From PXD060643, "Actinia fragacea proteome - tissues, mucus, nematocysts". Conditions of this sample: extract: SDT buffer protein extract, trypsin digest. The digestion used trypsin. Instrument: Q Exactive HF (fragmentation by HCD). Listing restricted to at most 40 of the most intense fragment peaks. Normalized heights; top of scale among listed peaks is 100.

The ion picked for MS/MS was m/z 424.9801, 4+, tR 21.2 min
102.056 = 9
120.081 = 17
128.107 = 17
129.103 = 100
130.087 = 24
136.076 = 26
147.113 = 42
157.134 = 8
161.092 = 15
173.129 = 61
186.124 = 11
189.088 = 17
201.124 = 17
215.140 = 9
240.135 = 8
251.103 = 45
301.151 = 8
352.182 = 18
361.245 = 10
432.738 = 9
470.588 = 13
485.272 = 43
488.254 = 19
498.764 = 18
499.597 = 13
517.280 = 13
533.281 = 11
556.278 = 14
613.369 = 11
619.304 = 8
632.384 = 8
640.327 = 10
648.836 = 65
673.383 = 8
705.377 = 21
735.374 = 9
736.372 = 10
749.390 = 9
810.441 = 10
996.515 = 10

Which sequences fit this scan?
VTSLGKDWHRPC[+57.0215]LK
Est. probability: 0.99

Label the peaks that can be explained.
y1-H2O at 129.103, y1-NH3 at 130.087, y1 at 147.113, internal-TS-CO at 161.092, a2 at 173.129, internal-GK at 186.124, internal-TS at 189.088, b2 at 201.124, internal-GKD at 301.151, y11 3+ at 470.588, y7 2+ at 498.764, y12 3+ at 499.597, y4 at 517.280, y13 3+ at 533.281, y8 2+ at 556.278, y10-NH3 2+ at 640.327, y10 2+ at 648.836, y5 at 673.383, y11 2+ at 705.377, y6 at 810.441, y7 at 996.515

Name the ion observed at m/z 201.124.
The peak at m/z 201.124 is assigned to b2, which represents the first 2 residues (VT), charge 1+.

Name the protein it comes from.
Cysteine-rich protein 2-like (LOC116297631, A0A6P8I2K4, Actinia tenebrosa), residues 98 to 111.